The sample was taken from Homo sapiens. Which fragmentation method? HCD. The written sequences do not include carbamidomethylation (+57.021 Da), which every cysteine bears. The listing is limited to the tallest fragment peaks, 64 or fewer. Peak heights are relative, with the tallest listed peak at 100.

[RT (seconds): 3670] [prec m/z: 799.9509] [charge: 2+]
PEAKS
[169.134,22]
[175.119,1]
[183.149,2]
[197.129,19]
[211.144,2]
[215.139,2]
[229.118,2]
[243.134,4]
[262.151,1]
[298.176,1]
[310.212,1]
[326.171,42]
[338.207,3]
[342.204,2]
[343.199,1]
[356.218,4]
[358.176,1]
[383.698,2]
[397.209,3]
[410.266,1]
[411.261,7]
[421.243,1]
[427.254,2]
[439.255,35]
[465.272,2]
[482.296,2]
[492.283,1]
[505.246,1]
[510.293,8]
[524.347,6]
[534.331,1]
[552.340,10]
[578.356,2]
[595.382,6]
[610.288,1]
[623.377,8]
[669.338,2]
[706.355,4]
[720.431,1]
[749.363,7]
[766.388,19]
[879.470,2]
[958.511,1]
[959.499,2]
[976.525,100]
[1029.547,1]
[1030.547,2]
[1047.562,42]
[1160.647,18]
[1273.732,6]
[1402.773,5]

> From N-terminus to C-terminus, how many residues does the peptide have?
Residue count: 14.

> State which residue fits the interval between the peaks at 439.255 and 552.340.
The spacing of 113.085 matches leucine or isoleucine (L/I), whose residue mass is 113.084.

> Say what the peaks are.
- y1, 175.119
- y2, 262.151
- y5, 669.338
- y6, 766.388
- y7, 879.470
- y8, 976.525
- y9, 1047.562
- y10, 1160.647
- y11, 1273.732
- y12, 1402.773
- b2, 197.129
- b3, 326.171
- b4, 439.255
- b5, 552.340
- b6, 623.377
- b7, 720.431
- y6-NH3, 749.363
- y8-H2O, 958.511
- y8-NH3, 959.499
- y9-H2O, 1029.547
- b4-H2O, 421.243
- b5-H2O, 534.331
- a2, 169.134
- a3, 298.176
- a4, 411.261
- a5, 524.347
- a6, 595.382
- internal-PL-CO, 183.149
- internal-PL, 211.144
- internal-EL-CO, 215.139
- internal-VE, 229.118
- internal-EL, 243.134
- internal-ELL-H2O, 338.207
- internal-VEL, 342.204
- internal-ELL, 356.218
- internal-PPY, 358.176
- internal-ELLA, 427.254
- internal-PPYF, 505.246

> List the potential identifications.
PVELLAPLPPYFSR 0.99

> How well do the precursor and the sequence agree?
The deviation from the calculated m/z of 799.9507 is +0.3 ppm.

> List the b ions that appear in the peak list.
b2, b3, b4, b5, b6 and b7.

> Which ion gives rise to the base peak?
The ion y8 gives the peak at m/z 976.525; it corresponds to the last 8 residues (PLPPYFSR), charge 1+.